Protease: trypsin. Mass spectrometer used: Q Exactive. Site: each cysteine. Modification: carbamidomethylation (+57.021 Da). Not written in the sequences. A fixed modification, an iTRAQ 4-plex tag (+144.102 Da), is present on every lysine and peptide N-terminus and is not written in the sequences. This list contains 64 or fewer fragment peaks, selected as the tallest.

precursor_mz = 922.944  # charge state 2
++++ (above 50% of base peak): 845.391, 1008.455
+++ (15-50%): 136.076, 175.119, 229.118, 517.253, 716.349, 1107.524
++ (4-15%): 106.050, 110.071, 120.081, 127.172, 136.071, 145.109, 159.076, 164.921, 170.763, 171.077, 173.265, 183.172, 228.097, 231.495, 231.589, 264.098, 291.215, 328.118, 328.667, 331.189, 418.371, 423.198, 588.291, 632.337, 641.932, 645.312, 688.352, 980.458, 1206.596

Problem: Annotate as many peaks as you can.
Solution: b1 +W (331.189); b3 +GE (517.253); b4 +A (588.291); b5 +G (645.312); b6 +A (716.349); b7 +E (845.391); b8 +Y (1008.455); b9 +V (1107.524); b10 +V (1206.596); a6 (688.352); a8 (980.458); int(TG) (159.076); int(VE) (229.118); F immonium (120.081); Y immonium (136.076); tag ion (145.109)

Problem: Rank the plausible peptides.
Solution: WGEAGAEYVVESTGVF 0.99

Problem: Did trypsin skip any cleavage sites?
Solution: No missed sites.

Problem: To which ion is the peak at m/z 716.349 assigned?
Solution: What appears at m/z 716.349 is b6, namely the first 6 residues (WGEAGA), charge 1+.

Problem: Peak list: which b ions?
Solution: b1, b3, b4, b5, b6, b7, b8, b9 and b10.

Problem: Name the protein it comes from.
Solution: Glyceraldehyde-3-phosphate dehydrogenase (Gapdh, P16858), residues 85 to 100; number of other genes with the same peptide: 2.